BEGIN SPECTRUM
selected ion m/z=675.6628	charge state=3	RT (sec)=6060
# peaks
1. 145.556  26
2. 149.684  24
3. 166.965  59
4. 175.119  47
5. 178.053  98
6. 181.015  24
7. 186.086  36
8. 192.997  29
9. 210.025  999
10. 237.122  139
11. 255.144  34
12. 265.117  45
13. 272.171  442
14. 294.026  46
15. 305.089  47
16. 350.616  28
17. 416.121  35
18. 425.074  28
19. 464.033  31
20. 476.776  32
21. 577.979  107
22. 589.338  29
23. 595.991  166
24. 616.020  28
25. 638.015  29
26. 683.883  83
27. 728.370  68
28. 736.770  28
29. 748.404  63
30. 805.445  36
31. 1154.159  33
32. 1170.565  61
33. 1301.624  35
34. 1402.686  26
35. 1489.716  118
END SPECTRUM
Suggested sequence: TYSTMDVVEPPVRYDPR, 0.90
Chemical formula: C89H137N23O29S; Error: -0.4 ppm; Matched intensity: 27%; Backbone bonds with an ion: 4 of 16; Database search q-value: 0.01
Peak identities: 175.119 is y1; 237.122 is a2; 255.144 is y2-NH3; 265.117 is b2; 272.171 is y2; 728.370 is internal PPVRYD; 805.445 is y6; 1301.624 is b12-H2O

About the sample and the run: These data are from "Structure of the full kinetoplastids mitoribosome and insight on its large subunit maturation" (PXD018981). The study covers Leishmania tarentolae and Trypanosoma cruzi cruzi. Digestion protease: trypsin. Recorded on Q Exactive.